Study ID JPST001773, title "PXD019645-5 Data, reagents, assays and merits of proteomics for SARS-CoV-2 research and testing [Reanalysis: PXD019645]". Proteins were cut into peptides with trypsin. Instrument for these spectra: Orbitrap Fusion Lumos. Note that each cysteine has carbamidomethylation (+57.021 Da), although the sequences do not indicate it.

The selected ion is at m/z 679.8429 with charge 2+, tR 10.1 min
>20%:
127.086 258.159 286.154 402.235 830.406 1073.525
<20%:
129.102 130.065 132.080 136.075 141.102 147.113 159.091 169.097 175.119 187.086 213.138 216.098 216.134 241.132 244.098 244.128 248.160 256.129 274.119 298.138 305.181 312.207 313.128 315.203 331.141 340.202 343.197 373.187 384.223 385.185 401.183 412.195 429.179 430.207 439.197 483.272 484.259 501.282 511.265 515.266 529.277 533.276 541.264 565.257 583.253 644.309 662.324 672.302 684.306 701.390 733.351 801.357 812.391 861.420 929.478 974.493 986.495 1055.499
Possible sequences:
1) VWSGVPAEMPGTK, probability 99%
Modified residues: none
Precursor error: +0.9 ppm
Bond coverage: 11 of 12
Measured neutral mass: 1357.671 Da
Explained peaks:
- y1, 147.113
- y2, 248.160
- y3, 305.181
- y4, 402.235
- y5, 533.276
- y6, 662.324
- y7, 733.351
- y8, 830.406
- y9, 929.478
- y10, 986.495
- y11, 1073.525
- b2, 286.154
- b3, 373.187
- b4, 430.207
- b5, 529.277
- y1-H2O, 129.102
- y4-H2O, 384.223
- y5-H2O, 515.266
- y6-H2O, 644.309
- y8-H2O, 812.391
- b4-H2O, 412.195
- b5-H2O, 511.265
- a2, 258.159
- a5, 501.282
- PA-CO internal, 141.102
- PA internal, 169.097
- SGV internal, 244.128
- PGT internal, 256.129
- WS internal, 274.119
- PAE internal, 298.138
- WSG-H2O internal, 313.128
- WSG internal, 331.141
- PAEM internal, 429.179
- PAEMPG internal, 583.253
- W immonium, 159.091